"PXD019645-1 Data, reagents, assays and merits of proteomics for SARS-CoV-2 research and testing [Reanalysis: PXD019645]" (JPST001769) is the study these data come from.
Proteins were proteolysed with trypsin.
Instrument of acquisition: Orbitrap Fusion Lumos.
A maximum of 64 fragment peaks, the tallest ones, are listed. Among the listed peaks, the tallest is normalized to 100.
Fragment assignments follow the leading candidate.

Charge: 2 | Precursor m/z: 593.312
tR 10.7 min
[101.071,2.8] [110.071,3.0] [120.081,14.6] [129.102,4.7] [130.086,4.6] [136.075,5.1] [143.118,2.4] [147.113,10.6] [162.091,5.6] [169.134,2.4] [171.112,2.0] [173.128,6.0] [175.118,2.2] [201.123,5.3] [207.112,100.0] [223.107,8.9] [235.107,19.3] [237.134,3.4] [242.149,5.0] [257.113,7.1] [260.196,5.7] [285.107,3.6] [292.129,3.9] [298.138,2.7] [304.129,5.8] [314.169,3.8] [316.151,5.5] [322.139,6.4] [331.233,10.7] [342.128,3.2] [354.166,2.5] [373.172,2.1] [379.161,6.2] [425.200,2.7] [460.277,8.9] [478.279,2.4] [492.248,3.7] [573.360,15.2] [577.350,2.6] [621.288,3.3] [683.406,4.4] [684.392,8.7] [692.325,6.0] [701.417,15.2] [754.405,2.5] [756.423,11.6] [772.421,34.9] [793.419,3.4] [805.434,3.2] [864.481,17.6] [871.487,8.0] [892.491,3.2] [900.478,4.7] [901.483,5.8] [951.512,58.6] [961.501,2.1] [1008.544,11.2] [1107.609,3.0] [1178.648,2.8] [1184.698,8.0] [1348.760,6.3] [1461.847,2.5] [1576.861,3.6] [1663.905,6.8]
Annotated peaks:
| m/z | ion |
|---|---|
| 147.113 | y1 |
| 260.196 | y2 |
| 331.233 | y3 |
| 460.277 | y4 |
| 573.360 | y5 |
| 701.417 | y6 |
| 864.481 | y7 |
| 951.512 | y8 |
| 235.107 | b2 |
| 322.139 | b3 |
| 129.102 | y1-H2O |
| 130.086 | y1-NH3 |
| 683.406 | y6-H2O |
| 684.392 | y6-NH3 |
| 304.129 | b3-H2O |
| 207.112 | a2 |
| 242.149 | QL internal |
| 292.129 | YQ internal |
| 314.169 | LEA internal |
| 379.161 | SYQ internal |
| 492.248 | SYQL internal |
| 101.071 | Q immonium |
| 120.081 | F immonium |
| 136.075 | Y immonium |
Peptide candidates:
1. SFSYQLEALK | 99%
Chemical formula: C55H84N12O17
Matched intensity: 62%
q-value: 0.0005
Neutral mass: 1184.609 Da